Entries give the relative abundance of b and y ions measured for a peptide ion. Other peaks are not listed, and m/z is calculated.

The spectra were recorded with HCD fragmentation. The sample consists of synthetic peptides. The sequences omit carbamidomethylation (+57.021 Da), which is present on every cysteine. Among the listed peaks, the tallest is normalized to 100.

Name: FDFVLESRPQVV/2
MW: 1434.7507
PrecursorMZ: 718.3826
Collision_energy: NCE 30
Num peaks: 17
217.155 4 y2
263.103 49 b2
410.171 66 b3
442.266 12 y4
509.239 14 b4
598.367 10 y5
610.309 2 b10^2+
622.324 2 b5
685.399 43 y6
751.366 1 b6
814.442 60 y7
927.526 100 y8
994.499 12 b8
1026.594 25 y9
1173.663 8 y10
1219.611 4 b10
1288.690 3 y11

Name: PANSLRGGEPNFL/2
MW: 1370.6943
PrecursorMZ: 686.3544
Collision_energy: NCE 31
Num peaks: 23
132.102 6 y1
169.097 28 b2
279.170 35 y2
283.140 15 b3
370.172 6 b4
393.213 3 y3
441.725 16 b9^2+
483.256 1 b5
490.266 54 y4
547.273 100 b11^2+
620.807 31 b12^2+
639.357 9 b6
696.379 2 b7
753.400 6 b8
882.443 88 b9
889.453 6 y8
979.496 3 b10
1002.537 3 y9
1089.569 7 y10
1093.538 53 b11
1203.612 17 y11
1240.607 3 b12
1274.649 8 y12

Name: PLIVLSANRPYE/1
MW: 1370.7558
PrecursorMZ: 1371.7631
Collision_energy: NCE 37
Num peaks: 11
211.144 100 b2
311.124 6 y2
324.228 98 b3
408.177 22 y3
423.297 51 b4
536.381 11 b5
564.278 7 y4
623.413 4 b6
749.358 5 y6
836.390 4 y7
964.594 15 b9

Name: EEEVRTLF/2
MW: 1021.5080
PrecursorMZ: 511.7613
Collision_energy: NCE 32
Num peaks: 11
166.086 89 y1
259.092 14 b2
279.170 6 y2
388.135 2 b3
536.319 65 y4
635.388 60 y5
643.305 4 b5
744.352 10 b6
764.430 100 y6
857.436 15 b7
893.473 11 y7

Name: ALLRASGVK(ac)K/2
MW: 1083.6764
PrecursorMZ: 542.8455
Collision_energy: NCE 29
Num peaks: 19
147.113 58 y1
185.128 10 b2
298.213 1 b3
317.218 74 y2
416.287 3 y3
450.785 10 y8^2+
454.314 8 b4
469.793 10 b9^2+
473.308 6 y4
507.327 8 y9^2+
525.351 8 b5
560.340 6 y5
612.383 9 b6
631.377 11 y6
669.404 15 b7
768.473 100 b8
787.478 4 y7
900.562 11 y8
938.578 88 b9

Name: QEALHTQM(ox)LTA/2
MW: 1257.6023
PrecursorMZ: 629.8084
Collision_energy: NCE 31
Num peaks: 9
191.103 100 y2
258.108 31 b2
404.701 24 b7^2+
478.219 60 b8^2+
680.336 25 b6
808.395 15 b7
955.430 32 b8
1001.508 16 y9
1068.514 26 b9

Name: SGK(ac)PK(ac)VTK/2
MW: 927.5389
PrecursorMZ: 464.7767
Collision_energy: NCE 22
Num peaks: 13
145.061 2 b2
147.113 3 y1
248.160 4 y2
315.166 57 b3
347.229 2 y3
392.750 21 y6^2+
421.261 5 y7^2+
517.334 1 y4
582.325 1 b5
614.387 100 y5
681.393 2 b6
782.441 2 b7
784.493 3 y6

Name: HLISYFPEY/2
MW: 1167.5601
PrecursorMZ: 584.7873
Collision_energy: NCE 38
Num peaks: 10
182.081 49 y1
251.150 100 b2
311.124 10 y2
364.234 40 b3
408.177 57 y3
451.266 23 b4
555.245 2 y4
614.330 44 b5
761.398 49 b6
987.493 1 b8

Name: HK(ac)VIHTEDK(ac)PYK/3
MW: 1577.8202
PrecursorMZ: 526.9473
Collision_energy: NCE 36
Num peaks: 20
147.113 53 y1
308.172 59 b2
310.176 24 y2
329.195 28 b5^2+
379.719 22 b6^2+
407.229 100 y3
444.240 9 b7^2+
501.754 37 b8^2+
520.324 66 b4
530.259 19 y8^2+
577.334 28 y4
586.801 75 y9^2+
657.383 19 b5
692.361 17 y5
721.388 12 y11^2+
821.404 20 y6
922.452 39 y7
1002.500 17 b8
1059.510 7 y8
1172.606 5 b9

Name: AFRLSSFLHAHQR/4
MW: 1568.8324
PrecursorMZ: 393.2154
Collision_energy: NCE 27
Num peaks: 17
175.119 84 y1
219.113 19 b2
220.622 4 y3^2+
303.178 11 y2
324.670 44 y5^2+
375.214 19 b3
381.212 17 y6^2+
440.236 21 y3
451.250 24 y11^3+
454.746 9 y7^2+
498.262 17 y8^2+
500.272 100 y12^3+
511.274 43 y4
541.778 9 y9^2+
575.330 12 b5
648.332 28 y5
662.362 9 b6